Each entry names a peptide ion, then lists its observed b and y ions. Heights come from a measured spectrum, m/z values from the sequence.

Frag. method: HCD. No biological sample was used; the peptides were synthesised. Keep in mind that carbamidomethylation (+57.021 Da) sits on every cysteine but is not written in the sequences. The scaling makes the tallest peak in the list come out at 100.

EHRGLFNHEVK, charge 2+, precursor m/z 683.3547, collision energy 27
147.113 6 y1
246.181 23 y2
267.109 3 b2
375.224 7 y3
423.210 4 b3
496.246 21 b8 2+
512.283 6 y4
550.304 1 y9 2+
560.768 100 b9 2+
593.315 5 b5
610.302 83 b10 2+
618.833 77 y10 2+
626.326 4 y5
740.384 4 b6
773.394 2 y6
854.427 11 b7
943.500 5 y8
991.486 12 b8
1099.601 3 y9
1120.528 22 b9
1219.597 2 b10

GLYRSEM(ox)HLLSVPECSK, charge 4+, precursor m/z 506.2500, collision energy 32
147.113 9 y1
171.113 10 b2
234.145 7 y2
310.639 100 y5 2+
394.175 27 y3
427.197 1 b7 2+
435.220 2 b11 3+
495.727 54 b8 2+
523.218 26 y4
552.269 55 b9 2+
577.309 3 b5
608.811 34 b10 2+
617.962 2 y15 3+
620.271 92 y5
652.327 41 b11 2+
658.820 1 y11 2+
701.861 3 b12 2+
706.352 4 b6
806.371 2 y7
853.387 8 b7
919.455 1 y8
926.440 3 y15 2+
990.446 12 b8
1103.530 2 b9

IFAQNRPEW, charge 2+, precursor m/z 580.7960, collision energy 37
205.097 10 y1
261.160 22 b2
332.197 3 b3
415.201 1 y6 2+
431.193 15 y3
587.294 7 y4
701.337 24 y5
730.399 3 b6
829.395 23 y6
900.432 100 y7
956.495 5 b8
1047.501 33 y8

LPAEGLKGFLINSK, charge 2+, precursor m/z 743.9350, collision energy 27
147.113 5 y1
211.144 8 b2
234.145 12 y2
282.181 5 b3
348.188 20 y3
411.224 11 b4
461.272 6 y4
468.245 6 b5
538.827 1 y10 2+
574.356 5 y5
581.329 11 b6
603.348 7 y11 2+
627.366 2 b12 2+
638.867 18 y12 2+
670.882 4 b13 2+
687.393 100 y13 2+
709.424 14 b7
721.424 2 y6
778.446 25 y7
906.541 13 y8
913.514 7 b9
1019.625 4 y9
1026.598 10 b10
1076.646 15 y10
1139.682 15 b11
1205.689 7 y11
1253.725 7 b12
1276.726 12 y12
1340.757 3 b13

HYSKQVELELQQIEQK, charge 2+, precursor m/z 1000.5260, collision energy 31
147.113 4 y1
275.171 23 y2
301.130 100 b2
388.162 13 b3
404.214 26 y3
516.257 19 b4
517.298 18 y4
614.322 3 b10 2+
644.315 15 b5
645.357 16 y5
678.351 4 b11 2+
742.381 23 b12 2+
743.383 35 b6
773.415 17 y6
798.923 11 b13 2+
850.465 14 y14 2+
863.444 12 b14 2+
872.426 22 b7
886.499 25 y7
927.473 15 b15 2+
931.997 19 y15 2+
985.510 21 b8
1015.542 25 y8
1114.553 20 b9
1128.626 23 y9
1227.637 12 b10
1257.668 25 y10
1355.695 14 b11
1356.737 34 y11
1483.754 9 b12
1484.796 30 y12
1596.838 13 b13
1612.891 9 y13
1699.922 23 y14
1725.881 8 b14

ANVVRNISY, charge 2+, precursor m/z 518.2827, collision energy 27
182.081 72 y1
186.087 87 b2
269.113 77 y2
285.156 27 b3
327.688 5 b6 2+
382.197 1 y3
384.224 10 b4
384.230 10 b7 2+
425.743 2 y7 2+
427.746 14 b8 2+
482.764 1 y8 2+
540.325 7 b5
652.341 39 y5
654.368 31 b6
751.410 100 y6
767.452 79 b7
850.478 68 y7
854.484 62 b8
964.521 5 y8

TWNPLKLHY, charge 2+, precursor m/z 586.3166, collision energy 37
182.081 47 y1
288.134 94 b2
319.140 100 y2
385.732 12 y6 2+
402.177 8 b3
432.224 36 y3
560.319 25 y4
673.403 13 y5
770.456 65 y6
884.499 21 y7

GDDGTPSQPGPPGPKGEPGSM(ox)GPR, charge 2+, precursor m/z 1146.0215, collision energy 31
175.119 6 y1
329.193 5 y3
446.152 8 b5
690.340 27 y14 2+
717.335 30 y7
758.295 7 b8
767.378 100 y16 2+
903.399 13 y9
923.449 55 y19 2+
1002.484 38 y21 2+
1059.997 26 y22 2+
1282.621 9 y13
1379.674 17 y14
1533.748 40 y16
1574.708 12 b17

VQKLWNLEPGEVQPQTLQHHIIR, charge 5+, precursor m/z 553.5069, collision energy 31
175.119 9 y1
228.134 19 b2
269.677 3 y4 2+
288.203 6 y2
338.206 3 y5 2+
356.229 1 b3
401.287 8 y3
402.235 1 y6 2+
414.907 24 y10 3+
441.763 1 b7 2+
458.777 3 y7 2+
469.313 4 b4
506.285 5 b8 2+
509.301 13 y8 2+
538.346 16 y4
573.331 7 y9 2+
583.322 4 b10 2+
584.988 9 y15 3+
621.857 100 y10 2+
647.843 9 b11 2+
655.393 7 b5
675.405 15 y5
735.420 2 y12 2+
769.436 3 b6
803.464 13 y6
828.452 2 y14 2+
876.979 1 y15 2+
882.520 5 b7
916.548 6 y7
1011.562 15 b8
1017.595 14 y8
1145.654 2 y9
1242.707 2 y10
1294.679 4 b11

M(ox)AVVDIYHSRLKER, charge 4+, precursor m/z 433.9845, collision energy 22
175.119 4 y1
219.080 23 b2
273.174 1 y4 2+
304.162 1 y2
309.182 13 y7 3+
318.148 16 b3
351.224 1 y5 2+
363.537 14 y8 3+
394.741 15 y6 2+
396.866 1 b10 3+
401.232 84 y9 3+
417.217 2 b4
432.257 1 y3
439.574 57 y10 3+
463.270 50 y7 2+
472.597 100 y11 3+
505.619 69 y12 3+
520.273 1 b13 3+
529.298 30 y13 3+
532.244 8 b5
544.802 22 y8 2+
601.344 8 y9 2+
645.328 4 b6
658.857 33 y10 2+
708.391 15 y11 2+

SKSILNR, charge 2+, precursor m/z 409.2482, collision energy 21
175.119 5 y1
216.134 34 b2
289.162 3 y2
303.166 5 b3
365.732 7 y6 2+
402.246 11 y3
416.250 2 b4
515.330 13 y4
602.362 100 y5